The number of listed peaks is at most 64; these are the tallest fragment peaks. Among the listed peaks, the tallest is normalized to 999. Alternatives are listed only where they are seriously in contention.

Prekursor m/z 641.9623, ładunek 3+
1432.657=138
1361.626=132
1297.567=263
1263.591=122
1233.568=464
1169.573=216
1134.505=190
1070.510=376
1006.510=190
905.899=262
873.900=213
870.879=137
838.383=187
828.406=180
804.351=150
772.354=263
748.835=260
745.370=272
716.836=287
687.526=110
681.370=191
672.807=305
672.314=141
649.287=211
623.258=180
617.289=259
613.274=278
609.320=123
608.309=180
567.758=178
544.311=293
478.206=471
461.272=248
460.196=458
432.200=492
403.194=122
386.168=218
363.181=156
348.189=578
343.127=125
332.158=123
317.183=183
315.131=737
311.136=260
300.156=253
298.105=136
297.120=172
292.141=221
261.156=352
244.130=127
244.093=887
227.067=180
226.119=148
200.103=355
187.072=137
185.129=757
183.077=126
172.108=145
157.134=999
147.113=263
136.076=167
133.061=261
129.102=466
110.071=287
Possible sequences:
1. IADQAQYNQM(+15.99)HM(+15.99)LSNK	99%
Precursor error: +1.9 ppm; Explained intensity: 58%; Measured neutral mass: 1922.865 Da
Fragment assignments: 147.11 y1, 261.16 y2, 348.19 y3, 461.27 y4, 608.31 y5, 745.37 y6, 1134.51 y9, 567.76 y9(2+), 1297.57 y10, 649.29 y10(2+), 748.84 y12(2+), 905.90 y15(2+), 185.13 b2, 300.16 b3, 129.10 y1-H2O, 244.13 y2-NH3, 544.31 y5-CH4SO, 681.37 y6-CH4SO, 828.41 y7-CH4SO, 1070.51 y9-CH4SO, 1233.57 y10-CH4SO, 617.29 y10-CH4SO(2+), 1361.63 y11-CH4SO, 1432.66 y12-CH4SO, 716.84 y12-CH4SO(2+), 804.35 y13-NH3(2+), 873.90 y15-CH4SO(2+), 157.13 a2, 315.13 ADQ internal, 386.17 ADQA internal, 110.07 H immonium, 136.08 Y immonium, 609.32 y5 isotope

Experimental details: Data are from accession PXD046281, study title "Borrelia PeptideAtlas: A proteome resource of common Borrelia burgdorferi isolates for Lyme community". Origin (species): Borreliella burgdorferi. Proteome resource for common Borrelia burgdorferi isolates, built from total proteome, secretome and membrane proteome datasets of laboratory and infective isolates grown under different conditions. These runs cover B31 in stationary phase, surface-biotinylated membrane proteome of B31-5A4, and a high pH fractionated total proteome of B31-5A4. Experimental condition: run type: fraction series; strain: B31-5A4; extract: total proteome, high pH reversed-phase fractionation; fraction: fraction 14.